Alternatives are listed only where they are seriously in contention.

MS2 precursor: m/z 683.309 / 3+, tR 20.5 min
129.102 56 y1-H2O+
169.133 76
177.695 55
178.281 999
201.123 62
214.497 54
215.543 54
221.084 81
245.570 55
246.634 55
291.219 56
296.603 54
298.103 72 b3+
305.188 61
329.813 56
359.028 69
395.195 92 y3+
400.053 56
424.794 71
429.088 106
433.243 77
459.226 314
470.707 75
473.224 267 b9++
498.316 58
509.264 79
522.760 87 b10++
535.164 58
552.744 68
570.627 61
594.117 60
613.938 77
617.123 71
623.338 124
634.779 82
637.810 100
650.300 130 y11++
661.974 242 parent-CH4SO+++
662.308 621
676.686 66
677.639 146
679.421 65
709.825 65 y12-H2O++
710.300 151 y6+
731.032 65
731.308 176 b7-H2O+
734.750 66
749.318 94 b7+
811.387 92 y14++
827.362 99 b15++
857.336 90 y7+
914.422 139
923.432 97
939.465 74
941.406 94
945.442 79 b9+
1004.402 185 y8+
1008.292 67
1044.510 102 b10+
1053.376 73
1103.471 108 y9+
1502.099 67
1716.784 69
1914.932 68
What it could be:
  [-17.0265]-QADEGKHPVVFM[+15.9949]AEDTM[+15.9949]K	highly likely, 90%
Matched intensity: 30%; Bonds covered: 8 of 17; Residues the ladder does not order: Q1-D3, G5-H7, P8-V9, A13-D15, T16-K18

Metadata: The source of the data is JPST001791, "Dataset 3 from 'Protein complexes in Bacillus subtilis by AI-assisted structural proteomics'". The sample was taken from Bacillus subtilis subsp. subtilis str. 168. Conditions of this sample: strain: 168; material: cells, soluble proteome; treatment: in-cell crosslinking with DSSO; extract: crosslinked peptides enriched by cation exchange and size exclusion chromatography. Protease for the digest: trypsin. What were the spectra measured on? Orbitrap Fusion Lumos.